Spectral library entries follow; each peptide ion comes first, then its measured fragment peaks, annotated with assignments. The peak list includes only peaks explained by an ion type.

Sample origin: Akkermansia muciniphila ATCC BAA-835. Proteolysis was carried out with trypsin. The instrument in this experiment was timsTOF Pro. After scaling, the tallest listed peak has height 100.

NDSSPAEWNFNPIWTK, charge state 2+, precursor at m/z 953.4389
230.08 8 b2
248.16 6 y2
298.14 10 PAE internal
386.13 36 b4-18
404.14 16 b4
434.24 17 y3
483.19 9 b5-18
572.22 6 b6
644.37 56 y5
673.28 5 a7
684.24 5 b7-17
701.27 30 b7
758.41 13 y6
838.90 17 y14^2
887.35 20 b8
905.49 5 y7
1502.74 100 y12
1589.76 14 y13
Posterior probability: 0.99